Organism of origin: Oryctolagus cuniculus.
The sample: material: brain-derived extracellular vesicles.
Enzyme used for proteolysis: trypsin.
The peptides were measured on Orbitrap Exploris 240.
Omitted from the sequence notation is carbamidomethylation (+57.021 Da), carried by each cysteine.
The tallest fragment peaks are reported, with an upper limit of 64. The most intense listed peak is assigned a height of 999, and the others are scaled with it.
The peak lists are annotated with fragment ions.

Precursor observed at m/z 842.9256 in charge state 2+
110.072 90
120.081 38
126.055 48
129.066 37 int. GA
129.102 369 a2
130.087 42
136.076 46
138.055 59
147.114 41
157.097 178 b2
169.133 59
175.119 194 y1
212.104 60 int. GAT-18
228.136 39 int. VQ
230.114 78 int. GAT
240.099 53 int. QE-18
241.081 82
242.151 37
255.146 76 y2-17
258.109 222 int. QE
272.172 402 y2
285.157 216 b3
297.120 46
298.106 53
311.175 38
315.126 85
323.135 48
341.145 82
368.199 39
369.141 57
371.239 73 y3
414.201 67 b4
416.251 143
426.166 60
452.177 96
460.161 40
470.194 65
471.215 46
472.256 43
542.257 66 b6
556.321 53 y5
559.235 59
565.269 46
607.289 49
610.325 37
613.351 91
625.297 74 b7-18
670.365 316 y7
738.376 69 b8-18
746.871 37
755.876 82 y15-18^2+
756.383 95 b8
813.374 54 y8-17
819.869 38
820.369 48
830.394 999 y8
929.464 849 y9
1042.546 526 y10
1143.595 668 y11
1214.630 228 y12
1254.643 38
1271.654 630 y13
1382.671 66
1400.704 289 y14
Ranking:
1. GVQEGATLVCGGGQVPR (near certain, 99%)
Error: +0.2 ppm; Cleavages seen: 13 of 16; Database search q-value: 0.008; Taxon: Oryctolagus cuniculus; Measured neutral mass: 1683.837 Da